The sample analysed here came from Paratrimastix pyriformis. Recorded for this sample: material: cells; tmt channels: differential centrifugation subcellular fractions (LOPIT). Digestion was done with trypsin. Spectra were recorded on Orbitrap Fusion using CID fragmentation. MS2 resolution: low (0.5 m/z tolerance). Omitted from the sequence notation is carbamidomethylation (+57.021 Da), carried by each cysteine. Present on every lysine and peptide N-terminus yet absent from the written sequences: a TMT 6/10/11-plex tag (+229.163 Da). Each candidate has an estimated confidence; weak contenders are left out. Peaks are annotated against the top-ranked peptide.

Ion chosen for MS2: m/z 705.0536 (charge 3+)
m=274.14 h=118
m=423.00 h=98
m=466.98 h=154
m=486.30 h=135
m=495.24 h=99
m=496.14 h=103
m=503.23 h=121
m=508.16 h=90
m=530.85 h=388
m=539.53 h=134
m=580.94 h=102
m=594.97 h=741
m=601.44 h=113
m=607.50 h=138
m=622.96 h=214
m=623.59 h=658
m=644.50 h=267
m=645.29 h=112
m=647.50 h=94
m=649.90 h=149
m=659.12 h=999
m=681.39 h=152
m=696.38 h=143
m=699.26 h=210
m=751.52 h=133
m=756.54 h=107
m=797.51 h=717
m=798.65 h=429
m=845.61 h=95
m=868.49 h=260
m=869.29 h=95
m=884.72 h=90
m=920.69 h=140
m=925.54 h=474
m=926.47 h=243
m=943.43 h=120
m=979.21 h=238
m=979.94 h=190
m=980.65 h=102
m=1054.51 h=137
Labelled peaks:
274.14  y2 +VR
601.44  y5 +VVE
797.51  y7 +PV
868.49  y8 +A
925.54  y9 +G
503.23  y15+++
508.16  b2 +FM
607.50  b3 +V
845.61  b5 +TH
466.98  b6++ +S
495.24  b7++ +G
530.85  b8++ +A
594.97  b9++ +Q
623.59  b10++ +G
659.12  b11++ +A
920.69  b16++
649.90  b11-H2O++
699.26  precursor-H2O+++
798.65  y7 M+1
926.47  y9 M+1
Best hit: FMVTHSGAQGAPVVVEVR, 99%
PTMs: only the fixed ones; Chemical formula: C91[13C]4H154N25[15N]O26S; Theoretical neutral mass: 2112.1353 Da; Mass error: +1.7 ppm; Matched intensity: 70%; Bond coverage: 11 of 17; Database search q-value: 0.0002; Species: Paratrimastix pyriformis; Measured neutral mass: 2112.139 Da